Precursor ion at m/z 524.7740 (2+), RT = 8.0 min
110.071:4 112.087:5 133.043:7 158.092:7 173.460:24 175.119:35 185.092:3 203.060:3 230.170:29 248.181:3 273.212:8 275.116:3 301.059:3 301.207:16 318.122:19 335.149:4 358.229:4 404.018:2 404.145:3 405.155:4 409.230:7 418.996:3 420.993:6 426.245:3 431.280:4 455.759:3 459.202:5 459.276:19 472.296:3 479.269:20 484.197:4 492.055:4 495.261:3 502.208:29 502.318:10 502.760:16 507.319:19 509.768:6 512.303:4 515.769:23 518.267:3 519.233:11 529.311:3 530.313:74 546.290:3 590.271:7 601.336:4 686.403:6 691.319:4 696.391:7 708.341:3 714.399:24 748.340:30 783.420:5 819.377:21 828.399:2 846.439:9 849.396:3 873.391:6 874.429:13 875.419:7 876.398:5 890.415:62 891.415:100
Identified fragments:
y1 +R 175.119
y2 +C(+57.02) 335.149
y4 +PS 519.233
y5 +A 590.271
y6 +T 691.319
y7 +G 748.340
b1 +(+229.16)-A 301.207
b2 +G 358.229
b3 +T 459.276
b4 +A 530.313
b6 +PS 714.399
b7 +C(+57.02) 874.429
y1-NH3 158.092
y2-NH3 318.122
y3-NH3 405.155
y4-NH3 502.208
b4-H2O 512.303
b6-H2O 696.391
a1 273.212
a3 431.280
a4 502.318
a6 686.403
a7 846.439
precursor-H2O^2+ 515.769
internal PS 185.092
imm R-NH3 112.087
imm C(cam) 133.043
whole tag 230.170
Putative peptide: (+229.16)-AGTAPSC(+57.02)R
How sure: 0.99
PTMs: a TMT 6/10/11-plex tag on the N-terminus and carbamidomethylation on C7 | Formula: C39[13C]4H74N13[15N]O14S | Error: +0.0 ppm | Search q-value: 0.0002 | Protein match: Coronin-7 (CORO7, P57737) | Location: 28-35 | Taxon: Homo sapiens | Precursor neutral mass: 1047.533 Da | Residues whose order the peaks leave open: P5-S6

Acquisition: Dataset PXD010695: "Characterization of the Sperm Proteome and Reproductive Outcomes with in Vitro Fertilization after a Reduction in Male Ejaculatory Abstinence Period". Sampled organism(s): Homo sapiens. Recorded for this sample: material: sperm from semen; clinical group: normal. The peptides result from digestion with trypsin. The measurements used Orbitrap Fusion as the mass spectrometer and HCD for fragmentation.